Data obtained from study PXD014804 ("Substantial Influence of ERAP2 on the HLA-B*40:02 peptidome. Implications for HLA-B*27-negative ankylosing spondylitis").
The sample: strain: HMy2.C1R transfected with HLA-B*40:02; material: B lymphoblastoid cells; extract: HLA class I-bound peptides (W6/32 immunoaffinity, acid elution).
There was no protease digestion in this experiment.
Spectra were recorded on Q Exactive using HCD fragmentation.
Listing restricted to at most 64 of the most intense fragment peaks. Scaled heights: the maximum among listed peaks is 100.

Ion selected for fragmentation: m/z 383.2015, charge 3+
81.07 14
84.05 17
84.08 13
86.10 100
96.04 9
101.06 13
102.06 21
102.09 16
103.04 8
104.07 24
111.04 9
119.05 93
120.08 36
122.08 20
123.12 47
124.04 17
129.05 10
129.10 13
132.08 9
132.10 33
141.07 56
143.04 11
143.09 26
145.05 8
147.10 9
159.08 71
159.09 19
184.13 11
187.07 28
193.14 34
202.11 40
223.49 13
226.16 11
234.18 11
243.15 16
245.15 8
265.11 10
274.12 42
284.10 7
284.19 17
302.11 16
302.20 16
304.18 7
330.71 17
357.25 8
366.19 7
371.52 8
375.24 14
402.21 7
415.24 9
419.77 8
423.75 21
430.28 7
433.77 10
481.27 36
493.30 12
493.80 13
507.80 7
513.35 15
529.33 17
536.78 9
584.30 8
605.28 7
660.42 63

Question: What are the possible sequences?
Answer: GEDWFRPKL [confident]

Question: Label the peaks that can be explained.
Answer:
- 132.10: y1
- 357.25: y3
- 513.35: y4
- 660.42: y5
- 330.71: y5(2+)
- 423.75: y6(2+)
- 481.27: y7(2+)
- 187.07: b2
- 415.24: y6-NH3(2+)
- 536.78: y8-H2O(2+)
- 159.08: a2
- 529.33: int(FRPK)
- 605.28: int(DWFR)
- 84.05: immonium E-H2O
- 84.08: immonium K-NH3
- 86.10: immonium L/I
- 102.06: immonium E
- 120.08: immonium F
- 159.09: immonium W